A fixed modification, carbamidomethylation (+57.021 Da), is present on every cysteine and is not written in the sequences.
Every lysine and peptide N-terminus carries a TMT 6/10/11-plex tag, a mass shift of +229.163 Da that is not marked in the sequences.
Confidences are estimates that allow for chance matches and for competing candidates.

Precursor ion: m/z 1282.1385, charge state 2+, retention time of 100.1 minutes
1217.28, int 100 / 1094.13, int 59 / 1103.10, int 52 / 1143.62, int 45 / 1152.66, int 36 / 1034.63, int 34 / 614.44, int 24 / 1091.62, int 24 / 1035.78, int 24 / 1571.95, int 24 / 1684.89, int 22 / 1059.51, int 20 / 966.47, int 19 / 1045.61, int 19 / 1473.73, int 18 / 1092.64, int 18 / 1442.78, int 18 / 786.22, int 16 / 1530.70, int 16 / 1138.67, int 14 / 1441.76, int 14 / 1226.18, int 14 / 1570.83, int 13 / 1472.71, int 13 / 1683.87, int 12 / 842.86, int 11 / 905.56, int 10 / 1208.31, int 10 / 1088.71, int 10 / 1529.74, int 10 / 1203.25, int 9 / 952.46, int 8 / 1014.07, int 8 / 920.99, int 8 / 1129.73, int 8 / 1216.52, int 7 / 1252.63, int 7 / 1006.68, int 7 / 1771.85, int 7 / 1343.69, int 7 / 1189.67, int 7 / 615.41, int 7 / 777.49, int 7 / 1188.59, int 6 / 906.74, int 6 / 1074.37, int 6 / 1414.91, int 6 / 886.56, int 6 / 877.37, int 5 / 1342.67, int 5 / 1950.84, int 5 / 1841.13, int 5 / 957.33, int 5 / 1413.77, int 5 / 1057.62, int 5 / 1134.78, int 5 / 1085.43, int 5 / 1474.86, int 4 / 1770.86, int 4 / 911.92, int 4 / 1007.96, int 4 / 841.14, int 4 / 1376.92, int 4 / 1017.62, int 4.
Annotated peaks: 1472.71 -> y13+, 1529.74 -> y14+, 614.44 -> b3+, 777.49 -> b4+, 905.56 -> b5+, 1034.63 -> b6+, 1091.62 -> b7+, 1188.59 -> b8+, 1342.67 -> b10+, 1441.76 -> b11+, 1570.83 -> b12+, 1683.87 -> b13+, 1770.86 -> b14+, 1017.62 -> b6-NH3+, 1006.68 -> a6+, 1413.77 -> a11+, 906.74 -> b5+ isotope, 1035.78 -> b6+ isotope, 1092.64 -> b7+ isotope
Candidate sequences:
1. RLDYQEGPPGVEISCWSVEL, probability 99%
Modified residues: only the fixed ones
Formula: C111[13C]4H176N27[15N]O36S
Theoretical neutral mass: 2562.2627 Da
Error: -0.1 ppm
Matched intensity: 26%
Bond coverage: 11 of 19
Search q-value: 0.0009
Source protein: Inter-alpha-trypsin inhibitor heavy chain H4 (ITIH4, Q14624)
Position in protein: 911-930
Species: Homo sapiens
Measured neutral mass: 2562.262 Da
Stretches of unproven order: R1-D3, P9-G10, C15-L20

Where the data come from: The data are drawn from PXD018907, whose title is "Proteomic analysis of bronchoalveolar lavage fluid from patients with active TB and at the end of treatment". Organism(s): Homo sapiens. Recorded for this sample: material: bronchoalveolar lavage fluid supernatant; mixed groups: active TB pretreatment and end of treatment in one TMT set; extract: albumin and IgG depleted, C18 StageTip fractionated peptides; fraction: fraction 3. The digestion used trypsin. Fragmentation: CID; instrument: Orbitrap Fusion Lumos. The fragment scans are low resolution (about ±0.5 m/z).